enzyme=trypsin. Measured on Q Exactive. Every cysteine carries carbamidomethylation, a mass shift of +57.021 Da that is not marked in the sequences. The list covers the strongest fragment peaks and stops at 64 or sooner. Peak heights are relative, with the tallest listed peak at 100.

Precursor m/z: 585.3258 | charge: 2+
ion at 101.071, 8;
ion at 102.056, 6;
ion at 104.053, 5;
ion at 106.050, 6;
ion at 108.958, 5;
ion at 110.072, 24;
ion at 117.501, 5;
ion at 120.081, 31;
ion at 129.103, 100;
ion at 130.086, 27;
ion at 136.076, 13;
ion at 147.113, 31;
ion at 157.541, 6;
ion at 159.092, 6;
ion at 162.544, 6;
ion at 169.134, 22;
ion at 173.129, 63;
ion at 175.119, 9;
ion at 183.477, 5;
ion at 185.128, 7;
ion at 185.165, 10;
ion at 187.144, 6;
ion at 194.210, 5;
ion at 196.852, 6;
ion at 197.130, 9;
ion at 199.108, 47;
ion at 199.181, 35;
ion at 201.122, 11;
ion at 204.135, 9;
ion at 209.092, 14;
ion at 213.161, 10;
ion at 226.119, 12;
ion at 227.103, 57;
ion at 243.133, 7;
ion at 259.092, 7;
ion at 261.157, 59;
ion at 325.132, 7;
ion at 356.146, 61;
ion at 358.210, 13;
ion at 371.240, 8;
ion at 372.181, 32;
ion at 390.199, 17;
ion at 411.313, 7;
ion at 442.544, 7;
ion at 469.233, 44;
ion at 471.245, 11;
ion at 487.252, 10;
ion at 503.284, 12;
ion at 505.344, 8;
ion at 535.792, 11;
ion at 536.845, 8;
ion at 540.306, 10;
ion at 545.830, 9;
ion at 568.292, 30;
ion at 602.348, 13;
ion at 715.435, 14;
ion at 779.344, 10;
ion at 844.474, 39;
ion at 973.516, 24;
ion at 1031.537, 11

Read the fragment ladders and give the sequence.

Precursor record: m/z 585.3258 | charge 2+ | neutral mass 1168.637 Da.

From a start of water plus a proton (19.018), the y ions read from the C-terminal end:
y1 147.113: +128.095 = K
y2 261.157: +114.044 = N
y3 390.199: +129.042 = E
y4 503.284: +113.085 = L/I
y5 602.348: +99.064 = V
y6 715.435: +113.087 = L/I
y7 844.474: +129.039 = E
y8 973.516: +129.042 = E
From the last y ion to the intact peptide (MH+): 196.13 = a gap, perhaps P + V

Series: b; read from: N-terminus; start: a proton (1.007):
b2 197.130: +196.123 = a gap, perhaps P + V
b(n) 568.292: +371.162 = a gap, not read here

Putting the steps together: <gap 196.123>EELVLENK. This is not a full sequence. Each L may be isoleucine.

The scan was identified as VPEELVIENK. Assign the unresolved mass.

196.123 = VP (calculated 196.121)
Its calculated mass is 1168.634 Da, and the precursor gives 1168.637.

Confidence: 0.99
Peaks accounted for: 129.103 y1-18; 356.146 int PEE; 261.157 y2; 469.233 int PEEL; 844.474 y7; 372.181 y3-18; 147.113 y1; 568.292 b5; 130.086 y1-17; 973.516 y8; 169.134 a2; 390.199 y3; 715.435 y6; 602.348 y5; 503.284 y4; 471.245 int EELV; 535.792 y9(2+); 540.306 a5; 197.130 b2; 102.056 imm E